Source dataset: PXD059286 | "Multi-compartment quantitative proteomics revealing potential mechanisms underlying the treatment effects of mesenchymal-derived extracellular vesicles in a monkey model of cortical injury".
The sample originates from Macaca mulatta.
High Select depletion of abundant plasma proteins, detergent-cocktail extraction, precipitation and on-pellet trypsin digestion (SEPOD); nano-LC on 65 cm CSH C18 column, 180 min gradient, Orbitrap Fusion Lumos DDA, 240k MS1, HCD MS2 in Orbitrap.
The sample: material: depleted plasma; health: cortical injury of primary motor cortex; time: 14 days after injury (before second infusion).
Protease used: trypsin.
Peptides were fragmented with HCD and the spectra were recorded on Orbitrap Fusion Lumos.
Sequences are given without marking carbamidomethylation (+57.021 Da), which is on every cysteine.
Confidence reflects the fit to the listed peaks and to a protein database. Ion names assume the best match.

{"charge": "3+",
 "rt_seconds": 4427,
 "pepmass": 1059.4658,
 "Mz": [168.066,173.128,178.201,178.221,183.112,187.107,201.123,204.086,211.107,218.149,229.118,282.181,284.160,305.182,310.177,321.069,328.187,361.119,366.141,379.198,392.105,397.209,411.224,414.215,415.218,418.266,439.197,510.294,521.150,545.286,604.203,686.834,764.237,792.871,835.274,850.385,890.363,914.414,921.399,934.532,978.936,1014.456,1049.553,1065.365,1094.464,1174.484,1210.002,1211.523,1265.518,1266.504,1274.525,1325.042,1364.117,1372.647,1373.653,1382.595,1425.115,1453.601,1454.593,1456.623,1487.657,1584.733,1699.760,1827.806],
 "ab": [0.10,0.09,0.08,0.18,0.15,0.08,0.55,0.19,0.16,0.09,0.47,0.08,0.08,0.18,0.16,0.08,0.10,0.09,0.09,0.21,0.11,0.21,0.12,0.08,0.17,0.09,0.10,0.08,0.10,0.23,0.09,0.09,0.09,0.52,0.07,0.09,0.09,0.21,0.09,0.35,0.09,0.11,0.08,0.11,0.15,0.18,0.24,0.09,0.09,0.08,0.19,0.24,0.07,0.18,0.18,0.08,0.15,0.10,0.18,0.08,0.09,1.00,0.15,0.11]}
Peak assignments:
1584.733	y14+
201.123	a2+
792.871	y14++
229.118	b2+
934.532	y9+
1325.042	y24++
1210.002	y22++
397.209	b4-H2O+
914.414	y17++
1274.525	y23++
1373.653	y12+ isotope
1372.647	y12+
305.182	y3+
1174.484	y21++
415.218	b4+
211.107	b2-H2O+
310.177	b3-H2O+
1425.115	y26++
1699.760	y15+
1094.464	y20++
1014.456	y19++
1827.806	y17+
392.105	int. ACC
328.187	b3+
521.150	int. EACC
850.385	y15++
418.266	y4+
978.936	y18++
686.834	y12++
361.119	int. EAC
218.149	y2+
1265.518	y23-H2O++
510.294	b5-H2O+
1049.553	y10+
321.069	int. CC
187.107	int. VS
Likeliest peptide: EVVSLTEACCAEGADPDCYDTRTSALSAK [almost certain, 99%]
Modified residues: only the fixed ones; Elemental formula: C128H206N36O52S3; Intensity explained: 70%; Bond coverage: 19 of 28; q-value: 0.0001; Protein: Vitamin D-binding protein (GC, F6WR51); Species: Macaca mulatta; Order taken from the database: E1-V2, G13-A14, P16-D17, C18-Y19, T21-A25, A28-K29